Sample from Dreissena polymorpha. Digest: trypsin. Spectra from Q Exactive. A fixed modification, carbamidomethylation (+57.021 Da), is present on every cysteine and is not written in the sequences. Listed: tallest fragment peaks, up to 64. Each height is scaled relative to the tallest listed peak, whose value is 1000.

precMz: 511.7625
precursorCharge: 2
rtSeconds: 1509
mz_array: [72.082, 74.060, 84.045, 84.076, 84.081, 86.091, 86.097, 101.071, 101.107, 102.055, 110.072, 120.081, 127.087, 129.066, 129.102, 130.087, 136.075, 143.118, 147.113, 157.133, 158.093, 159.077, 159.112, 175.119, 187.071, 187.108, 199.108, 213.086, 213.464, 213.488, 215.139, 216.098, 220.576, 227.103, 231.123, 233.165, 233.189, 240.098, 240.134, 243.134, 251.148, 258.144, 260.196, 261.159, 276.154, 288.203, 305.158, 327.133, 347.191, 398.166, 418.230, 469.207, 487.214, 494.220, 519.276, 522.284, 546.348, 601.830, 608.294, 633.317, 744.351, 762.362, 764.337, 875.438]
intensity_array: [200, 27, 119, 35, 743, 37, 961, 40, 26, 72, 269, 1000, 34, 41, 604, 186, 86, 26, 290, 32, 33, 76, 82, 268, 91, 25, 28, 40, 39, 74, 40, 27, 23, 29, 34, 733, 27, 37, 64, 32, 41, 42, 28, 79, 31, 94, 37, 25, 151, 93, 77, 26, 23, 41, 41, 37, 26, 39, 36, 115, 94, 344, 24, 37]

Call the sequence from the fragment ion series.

The precursor has m/z 511.7625 and charge 2+, which gives a neutral mass of 1021.510 Da.

y ladder, starting at 19.018 for water plus a proton, read from the C-terminus:
y1 147.113: +128.095 = K
y2 276.154: +129.041 = E
y3 347.191: +71.037 = A
y4 418.230: +71.039 = A
y5 519.276: +101.046 = T
y6 633.317: +114.041 = N
y7 762.362: +129.045 = E
y8 875.438: +113.076 = L/I
MH+ - last y ion: 147.08 = F

With a calculated mass of 1021.508 Da, FIENTAAEK is the matched peptide. The steps do not tell L from I, so the letters chosen there are not shown by the ladders.

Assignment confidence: 99%
Fragment ions:
* 147.113 = y(1) +K
* 276.154 = y(2) +E
* 347.191 = y(3) +A
* 418.230 = y(4) +A
* 519.276 = y(5) +T
* 633.317 = y(6) +N
* 762.362 = y(7) +E
* 875.438 = y(8) +I
* 261.159 = b(2) +FI
* 129.102 = y(1)-18
* 130.087 = y(1)-17
* 258.144 = y(2)-18
* 744.351 = y(7)-18
* 487.214 = b(4)-17
* 233.165 = a(2)
* 215.139 = internal-IE-28
* 216.098 = internal-NT
* 243.134 = internal-IE
* 74.060 = imm T
* 84.045 = imm E-18
* 84.081 = imm K-17
* 86.097 = imm L/I
* 101.107 = imm K
* 102.055 = imm E
* 120.081 = imm F